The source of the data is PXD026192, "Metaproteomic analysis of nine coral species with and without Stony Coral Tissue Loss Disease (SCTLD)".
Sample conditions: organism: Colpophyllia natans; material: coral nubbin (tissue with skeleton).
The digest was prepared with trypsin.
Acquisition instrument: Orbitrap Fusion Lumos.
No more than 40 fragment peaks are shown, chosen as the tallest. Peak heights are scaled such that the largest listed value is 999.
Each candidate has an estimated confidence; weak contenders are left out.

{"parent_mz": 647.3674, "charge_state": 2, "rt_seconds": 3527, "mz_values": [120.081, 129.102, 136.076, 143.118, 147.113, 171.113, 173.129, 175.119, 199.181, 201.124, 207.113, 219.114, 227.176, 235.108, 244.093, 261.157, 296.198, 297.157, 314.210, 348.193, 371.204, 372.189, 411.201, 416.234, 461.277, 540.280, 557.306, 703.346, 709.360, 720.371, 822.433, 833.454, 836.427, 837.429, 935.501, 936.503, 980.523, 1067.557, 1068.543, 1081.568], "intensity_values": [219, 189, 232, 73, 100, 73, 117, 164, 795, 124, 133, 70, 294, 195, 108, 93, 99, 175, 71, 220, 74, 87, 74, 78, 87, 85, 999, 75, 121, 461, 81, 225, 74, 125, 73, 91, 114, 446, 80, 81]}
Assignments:
- 147.113: y1 +K
- 261.157: y2 +N
- 557.306: y5 +PAQ
- 720.371: y6 +Y
- 833.454: y7 +L
- 980.523: y8 +F
- 1067.557: y9 +S
- 227.176: b2 +LI
- 314.210: b3 +S
- 461.277: b4 +F
- 129.102: y1-H2O
- 371.204: y3-H2O
- 372.189: y3-NH3
- 540.280: y5-NH3
- 703.346: y6-NH3
- 296.198: b3-H2O
- 199.181: a2
- 173.129: internal IS-CO
- 201.124: internal IS
- 207.113: internal SF-CO
- 235.108: internal SF
- 297.157: internal PAQ
- 348.193: internal ISF
- 411.201: internal PAQN
- 120.081: imm F
- 136.076: imm Y
Best hit: LISFLYPAQNK - 0.99
Precursor mass error: +5.7 ppm
Bond coverage: 7 of 10
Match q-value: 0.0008
Measured neutral mass: 1292.720 Da
Order not shown by the fragments: P7-Q9